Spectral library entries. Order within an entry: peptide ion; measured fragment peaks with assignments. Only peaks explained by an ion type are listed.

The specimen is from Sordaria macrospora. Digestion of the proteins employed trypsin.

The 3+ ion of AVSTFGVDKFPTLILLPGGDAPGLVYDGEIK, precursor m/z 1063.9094
227.175	2	internal-LI
260.198	1	y2
327.130	5	internal-PGGD
341.180	2	b4-H2O
398.167	5	internal-PGGDA
425.275	2	internal-PTLI
446.261	4	y4
488.249	2	b5-H2O
561.290	2	y5
662.350	3	b7
724.352	5	y6
735.363	1	y15-H2O++
823.417	5	y7
993.523	3	y9
1052.537	8	b10
1090.574	32	y10
1161.618	15	y11
1232.646	4	b12-H2O
1250.644	7	b12
1276.638	2	y12
1306.697	3	b26-NH3++
1333.668	5	y13
1335.726	3	a13
1345.717	10	b13-H2O
1363.720	15	b13
1390.681	4	y14
1458.811	3	b14-H2O
1469.722	4	y15-H2O
1476.811	11	b14
1487.737	100	y15
1589.891	3	b15
1600.832	3	y16
1702.962	3	b16
Chance of being right: 0.99

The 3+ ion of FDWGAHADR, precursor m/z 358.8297
110.071	7	imm H
112.087	2	imm R-NH3
120.081	100	imm F
159.092	14	imm W
175.119	15	y1
209.103	3	internal-AH
235.108	7	a2
244.109	3	internal-WG
249.624	10	y4++
263.102	3	b2
266.125	2	internal-GAH
274.118	15	internal-DW-CO
285.144	2	y5++
290.144	3	y2
302.112	3	internal-DW
313.653	8	y6++
361.182	13	y3
398.179	17	y7-NH3++
406.693	5	y7++
464.206	3	y8++
498.240	13	y4
569.280	6	y5
626.301	36	y6
Chance of being right: 0.99

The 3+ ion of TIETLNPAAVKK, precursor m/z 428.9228
102.055	2	imm E
129.102	14	y1-H2O
130.087	3	y1-NH3
141.102	2	internal-PA-CO
147.112	5	y1
169.097	4	internal-PA
187.144	100	a2
197.129	1	b2-H2O
203.103	4	internal-ET-CO
213.087	10	internal-ET-H2O
215.139	21	b2
228.134	7	internal-LN
228.170	4	internal-VK
231.097	5	internal-ET
240.134	8	internal-PAA
243.133	1	internal-IE
257.197	1	y2-H2O
275.207	9	y2
307.204	9	y6++
326.170	6	b3-H2O
329.183	1	internal-TLN
339.202	7	internal-PAAV
344.183	5	b3
354.177	3	internal-NPAA
355.713	2	y7-NH3++
364.228	1	y7++
374.276	3	y3
427.218	4	b4-H2O
445.229	4	b4
445.312	14	y4
467.297	3	internal-PAAVK
516.353	8	y5
526.808	5	y10-H2O++
535.812	1	y10++
540.300	2	b5-H2O
613.405	53	y6
654.342	1	b6-H2O
672.354	3	b6
710.417	4	y7-NH3
727.444	18	y7
840.528	7	y8
941.567	2	y9
Chance of being right: 0.99

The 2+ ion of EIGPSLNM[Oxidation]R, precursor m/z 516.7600
84.045	3	imm E-H2O
86.097	27	imm L/I
102.056	4	a1
127.087	25	internal-GP-CO
155.081	19	internal-GP
157.097	4	internal-PS-CO
167.082	4	internal-PS-H2O
175.119	7	y1
185.091	5	internal-PS
215.139	100	a2
224.103	9	internal-GPS-H2O
225.123	21	b2-H2O
242.113	9	internal-GPS
243.133	9	b2
282.146	2	b3-H2O
309.654	5	y5-H2O++
322.153	7	y2
335.188	3	y6-CH4SO++
363.696	2	y7-CH4SO++
367.186	20	y6++
372.198	15	y3-CH4SO
386.694	4	y7-H2O++
395.697	10	y7++
436.197	34	y3
466.232	2	b5-H2O
485.282	11	y4-CH4SO
549.280	20	y4
572.314	18	y5-CH4SO
618.303	5	y5-H2O
636.313	42	y5
669.366	16	y6-CH4SO
726.388	53	y7-CH4SO
733.365	16	y6
790.386	46	y7
Chance of being right: 0.99

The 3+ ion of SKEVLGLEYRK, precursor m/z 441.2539
102.055	9	imm E
129.102	100	y1-H2O
136.075	5	imm Y
143.118	11	internal-LG-CO
171.113	10	internal-LG
199.107	4	b2-NH3
201.123	24	internal-EV-CO
211.107	5	internal-EV-H2O
216.134	16	b2
229.118	18	internal-EV
233.642	6	y3++
289.159	9	y4-H2O++
303.214	4	y2
327.167	7	b3-H2O
345.175	9	b3
354.705	8	y5++
383.216	18	y6++
399.223	4	internal-EVLG
444.245	19	b4
449.214	5	internal-EYR
466.277	43	y3
544.807	15	y9-H2O++
553.812	15	y9++
577.306	11	y4-H2O
595.319	83	y4
614.351	20	b6
708.404	21	y5
747.413	6	y6-H2O
765.426	81	y6
878.508	68	y7
1217.682	5	y10-NH3
1234.711	8	y10
Chance of being right: 0.99